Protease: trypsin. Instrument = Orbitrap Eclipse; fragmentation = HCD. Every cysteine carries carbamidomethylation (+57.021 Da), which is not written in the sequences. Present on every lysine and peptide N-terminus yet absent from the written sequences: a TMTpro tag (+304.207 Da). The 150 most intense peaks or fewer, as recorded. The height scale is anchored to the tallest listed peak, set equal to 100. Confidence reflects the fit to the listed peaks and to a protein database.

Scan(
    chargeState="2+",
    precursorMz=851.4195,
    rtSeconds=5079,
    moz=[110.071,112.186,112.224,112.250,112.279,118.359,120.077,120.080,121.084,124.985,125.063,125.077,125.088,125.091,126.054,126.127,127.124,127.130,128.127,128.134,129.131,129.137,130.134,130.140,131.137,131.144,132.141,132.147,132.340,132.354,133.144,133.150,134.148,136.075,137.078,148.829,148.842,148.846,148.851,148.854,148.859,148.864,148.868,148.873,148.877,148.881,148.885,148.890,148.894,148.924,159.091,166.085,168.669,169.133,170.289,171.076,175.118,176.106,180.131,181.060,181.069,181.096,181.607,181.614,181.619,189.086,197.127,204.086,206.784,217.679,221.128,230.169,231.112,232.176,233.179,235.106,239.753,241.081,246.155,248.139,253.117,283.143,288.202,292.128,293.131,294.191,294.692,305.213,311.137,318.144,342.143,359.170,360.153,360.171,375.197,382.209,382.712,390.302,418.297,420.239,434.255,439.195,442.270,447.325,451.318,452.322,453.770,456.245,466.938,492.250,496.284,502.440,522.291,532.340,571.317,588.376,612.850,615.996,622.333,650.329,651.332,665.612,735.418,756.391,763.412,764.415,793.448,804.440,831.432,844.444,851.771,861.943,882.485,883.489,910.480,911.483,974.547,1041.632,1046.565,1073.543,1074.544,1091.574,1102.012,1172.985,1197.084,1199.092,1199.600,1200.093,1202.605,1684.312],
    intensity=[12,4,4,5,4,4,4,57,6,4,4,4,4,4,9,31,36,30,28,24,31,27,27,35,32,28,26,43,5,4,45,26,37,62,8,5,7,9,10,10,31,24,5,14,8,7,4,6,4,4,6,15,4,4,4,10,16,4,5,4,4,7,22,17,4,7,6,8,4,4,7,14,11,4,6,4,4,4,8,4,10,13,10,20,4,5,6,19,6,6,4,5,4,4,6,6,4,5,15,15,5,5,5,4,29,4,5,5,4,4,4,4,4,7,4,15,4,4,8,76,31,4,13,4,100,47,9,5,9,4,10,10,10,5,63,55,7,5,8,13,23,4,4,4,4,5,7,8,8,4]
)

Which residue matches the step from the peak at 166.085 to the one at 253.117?
For a gap of 87.032, the match is serine (S), with residue mass 87.032.

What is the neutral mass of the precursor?
Taking the proton mass 1.00728 off the m/z and then multiplying by 2 gives 1700.824 Da.

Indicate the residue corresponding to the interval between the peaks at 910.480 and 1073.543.
For a gap of 163.063, the match is tyrosine (Y), with residue mass 163.063.

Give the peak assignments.
y1 +F 166.085 | y2 +S 253.117 | b1 +D 420.239 | b3 +TE 650.329 | b4 +I 763.412 | b5 +F 910.480 | b6 +Y 1073.543 | y2-H2O 235.106 | a3 622.333 | a4 735.418 | a5 882.485 | int FYQ 439.195 | imm. F 120.080 | imm. Y 136.075 | intact tag 305.213 | reporter 126.127 | reporter 127.124 | reporter 127.130 | reporter 128.127 | reporter 128.134 | reporter 129.131 | reporter 129.137 | reporter 130.134 | reporter 130.140 | reporter 131.137 | reporter 131.144 | reporter 132.141 | reporter 132.147 | reporter 133.144 | reporter 133.150 | reporter 134.148 | imm. F M+1 121.084 | imm. Y M+1 137.078 | b3 M+1 651.332 | b4 M+1 764.415 | a5 M+1 883.489 | b5 M+1 911.483

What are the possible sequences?
DTEIFYQFTSF
Confidence: 99%

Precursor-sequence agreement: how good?
We calculate m/z 851.4202, so the error is -0.8 ppm.

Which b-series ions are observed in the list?
b1, b3, b4, b5 and b6.

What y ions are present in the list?
y1 and y2.